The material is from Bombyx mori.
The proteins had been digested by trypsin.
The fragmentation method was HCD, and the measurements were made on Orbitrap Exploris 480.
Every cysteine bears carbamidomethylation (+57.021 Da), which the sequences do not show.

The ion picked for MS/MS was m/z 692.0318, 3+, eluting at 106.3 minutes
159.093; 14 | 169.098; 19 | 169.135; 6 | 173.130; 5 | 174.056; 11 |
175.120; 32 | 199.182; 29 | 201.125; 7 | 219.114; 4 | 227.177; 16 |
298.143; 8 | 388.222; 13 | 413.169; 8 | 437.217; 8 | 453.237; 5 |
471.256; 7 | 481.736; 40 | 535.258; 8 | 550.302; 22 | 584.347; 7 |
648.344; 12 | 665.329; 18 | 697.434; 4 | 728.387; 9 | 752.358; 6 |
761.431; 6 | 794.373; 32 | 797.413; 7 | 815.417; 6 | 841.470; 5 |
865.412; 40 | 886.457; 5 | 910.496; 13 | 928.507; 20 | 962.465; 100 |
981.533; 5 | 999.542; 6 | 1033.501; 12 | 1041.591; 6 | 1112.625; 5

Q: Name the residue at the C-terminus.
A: R, arginine.

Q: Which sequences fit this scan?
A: ILEDKELSLAPAEDLFDR
Confidence: 0.99
Not ruled out: -

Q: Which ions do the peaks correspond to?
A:
  169.098 int AP
  173.130 int LS-CO
  175.120 y1
  199.182 a2
  201.125 int LS
  219.114 y3²⁺
  227.177 b2
  298.143 int PAE
  413.169 int PAED
  437.217 y3
  453.237 b4-H2O
  481.736 y8²⁺
  550.302 y4
  665.329 y5
  728.387 b6
  794.373 y6
  841.470 b7
  865.412 y7
  910.496 b8-H2O
  928.507 b8
  962.465 y8
  1033.501 y9
  1041.591 b9
  1112.625 b10

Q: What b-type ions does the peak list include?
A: b2, b6, b7, b8, b9 and b10.

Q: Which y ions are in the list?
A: y1, y3, y4, y5, y6, y7, y8 and y9.

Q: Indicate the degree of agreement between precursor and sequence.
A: m/z (calc) = 692.0283; error = +5.1 ppm.